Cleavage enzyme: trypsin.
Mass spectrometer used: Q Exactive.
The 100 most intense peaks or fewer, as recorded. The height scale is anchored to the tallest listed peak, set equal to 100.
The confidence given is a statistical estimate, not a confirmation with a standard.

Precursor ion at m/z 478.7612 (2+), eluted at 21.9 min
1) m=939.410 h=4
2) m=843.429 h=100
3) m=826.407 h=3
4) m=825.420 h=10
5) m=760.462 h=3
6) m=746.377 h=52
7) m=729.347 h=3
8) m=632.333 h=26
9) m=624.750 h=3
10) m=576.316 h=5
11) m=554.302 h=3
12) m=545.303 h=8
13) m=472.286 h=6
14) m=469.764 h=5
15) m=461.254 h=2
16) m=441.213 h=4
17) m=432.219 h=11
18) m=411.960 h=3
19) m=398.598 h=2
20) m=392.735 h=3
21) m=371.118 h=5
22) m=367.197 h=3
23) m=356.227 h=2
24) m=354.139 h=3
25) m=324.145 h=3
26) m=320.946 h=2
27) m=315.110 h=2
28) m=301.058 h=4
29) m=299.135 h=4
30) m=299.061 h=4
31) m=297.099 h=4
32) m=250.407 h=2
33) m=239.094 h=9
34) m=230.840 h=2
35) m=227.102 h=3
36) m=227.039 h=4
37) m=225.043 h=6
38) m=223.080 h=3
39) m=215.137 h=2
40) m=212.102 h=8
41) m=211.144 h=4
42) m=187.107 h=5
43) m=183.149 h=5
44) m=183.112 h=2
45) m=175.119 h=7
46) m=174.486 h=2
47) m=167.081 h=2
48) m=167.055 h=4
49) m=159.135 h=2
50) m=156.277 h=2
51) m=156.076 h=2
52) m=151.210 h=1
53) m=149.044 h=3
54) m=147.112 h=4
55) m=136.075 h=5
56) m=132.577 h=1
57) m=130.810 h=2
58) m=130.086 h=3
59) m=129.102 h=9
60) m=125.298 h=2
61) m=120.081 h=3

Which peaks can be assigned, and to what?
y7 at 843.429, y6 at 746.377, y5 at 632.333, y3 at 432.219, y7-H2O at 825.420, int(PN) at 212.102, y4 at 545.303, y1 at 175.119, a2 at 183.149, int(PNS) at 299.135, b2 at 211.144, y6-NH3 at 729.347, y7-NH3 at 826.407

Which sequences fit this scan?
1) IPNSIQER (confidence 99%)

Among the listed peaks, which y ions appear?
y1, y3, y4, y5, y6 and y7.

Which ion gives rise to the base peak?
m/z 843.429 is assigned as y7, that is, the last 7 residues (PNSIQER), charge 1+.

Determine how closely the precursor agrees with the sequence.
Expected m/z 478.7616; deviation -0.9 ppm.

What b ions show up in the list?
b2.